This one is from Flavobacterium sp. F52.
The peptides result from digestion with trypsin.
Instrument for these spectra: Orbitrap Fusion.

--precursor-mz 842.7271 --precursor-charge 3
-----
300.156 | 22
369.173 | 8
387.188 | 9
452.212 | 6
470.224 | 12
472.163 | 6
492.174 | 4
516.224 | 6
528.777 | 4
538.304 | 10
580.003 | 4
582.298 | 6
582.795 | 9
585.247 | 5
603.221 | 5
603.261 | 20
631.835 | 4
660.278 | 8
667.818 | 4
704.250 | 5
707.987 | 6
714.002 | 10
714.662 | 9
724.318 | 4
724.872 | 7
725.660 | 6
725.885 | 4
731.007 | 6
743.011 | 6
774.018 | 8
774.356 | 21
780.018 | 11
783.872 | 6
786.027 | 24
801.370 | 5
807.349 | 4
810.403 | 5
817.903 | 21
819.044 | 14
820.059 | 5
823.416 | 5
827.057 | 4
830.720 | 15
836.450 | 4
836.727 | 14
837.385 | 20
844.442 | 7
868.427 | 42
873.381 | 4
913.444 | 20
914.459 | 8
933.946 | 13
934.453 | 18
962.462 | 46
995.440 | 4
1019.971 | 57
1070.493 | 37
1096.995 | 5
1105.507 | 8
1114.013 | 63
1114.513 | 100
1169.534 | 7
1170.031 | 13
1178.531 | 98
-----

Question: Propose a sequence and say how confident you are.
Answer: AVESTDGMTADWVHLPYDFLMK (prob. 99%)

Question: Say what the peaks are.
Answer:
mz,ion
300.156,b3+
369.173,b4-H2O+
387.188,b4+
470.224,b5-H2O+
538.304,y4+
582.298,y9++
582.795,y9++ isotope
585.247,b6-H2O+
603.261,b6+
631.835,y10++
660.278,b7+
724.872,y11++
743.011,y19+++
786.027,y20+++
817.903,y13++
819.044,y21+++
836.727,p-H2O+++
868.427,y14++
913.444,y7+
933.946,y15++
934.453,y15++ isotope
962.462,y16++
1019.971,y17++
1070.493,y18++
1105.507,y19-NH3++
1114.013,y19++
1114.513,y19++ isotope
1169.534,y20-H2O++
1170.031,y20-NH3++
1178.531,y20++